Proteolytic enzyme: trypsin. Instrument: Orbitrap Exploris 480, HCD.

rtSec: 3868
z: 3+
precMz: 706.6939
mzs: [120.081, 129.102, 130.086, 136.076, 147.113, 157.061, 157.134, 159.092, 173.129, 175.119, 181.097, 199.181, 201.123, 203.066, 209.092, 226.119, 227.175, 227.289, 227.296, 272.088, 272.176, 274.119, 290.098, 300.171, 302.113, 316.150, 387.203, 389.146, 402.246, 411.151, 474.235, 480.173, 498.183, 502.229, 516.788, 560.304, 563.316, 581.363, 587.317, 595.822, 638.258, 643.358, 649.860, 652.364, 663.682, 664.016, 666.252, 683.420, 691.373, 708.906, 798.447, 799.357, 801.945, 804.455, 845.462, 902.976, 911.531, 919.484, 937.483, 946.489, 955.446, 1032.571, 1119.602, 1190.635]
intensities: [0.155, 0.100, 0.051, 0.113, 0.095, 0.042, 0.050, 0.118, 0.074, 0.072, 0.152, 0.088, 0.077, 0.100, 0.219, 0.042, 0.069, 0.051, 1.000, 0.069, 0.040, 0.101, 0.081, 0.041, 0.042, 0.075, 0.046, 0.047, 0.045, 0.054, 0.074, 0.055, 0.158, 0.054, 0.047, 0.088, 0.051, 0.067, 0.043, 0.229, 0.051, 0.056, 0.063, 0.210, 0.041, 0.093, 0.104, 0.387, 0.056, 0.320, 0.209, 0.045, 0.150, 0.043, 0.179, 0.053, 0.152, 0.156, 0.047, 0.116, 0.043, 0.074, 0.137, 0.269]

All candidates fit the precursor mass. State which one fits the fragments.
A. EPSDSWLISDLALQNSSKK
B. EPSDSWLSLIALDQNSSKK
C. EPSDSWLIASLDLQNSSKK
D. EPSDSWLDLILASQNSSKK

C (EPSDSWLIASLDLQNSSKK). Looking at matched b and y ions, we get 12 for A, 10 for B, 17 for C and 9 for D.

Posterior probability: 0.99
Fragment ions:
m/z 708.906: y13++
m/z 1190.635: y11+
m/z 595.822: y11++
m/z 209.092: b2-H2O+
m/z 652.364: y12++
m/z 845.462: y15++
m/z 498.183: b5-H2O+
m/z 919.484: y8+
m/z 801.945: y14++
m/z 1119.602: y10+
m/z 159.092: W immonium
m/z 946.489: y17++
m/z 274.119: internal-SW
m/z 203.066: internal-SD
m/z 129.102: y1-H2O+
m/z 147.113: y1+
m/z 664.016: y18+++ iso1
m/z 199.181: internal-LI-CO
m/z 560.304: y10++
m/z 290.098: internal-SDS
m/z 201.123: internal-SL
m/z 316.150: internal-SLD
m/z 173.129: internal-SL-CO
m/z 1032.571: y9+
m/z 272.088: internal-SDS-H2O
m/z 227.175: internal-LI
m/z 691.373: y6+
m/z 643.358: y12-H2O++
m/z 502.229: internal-DSWL
m/z 411.151: b4-H2O+
m/z 902.976: y16++
m/z 563.316: y5+
m/z 130.086: y1-NH3+
m/z 389.146: internal-DSW
m/z 516.788: y9++
m/z 937.483: y17-H2O++
m/z 387.203: internal-SWL
m/z 804.455: y7+
m/z 300.171: internal-WL
m/z 663.682: y18+++
m/z 272.176: internal-WL-CO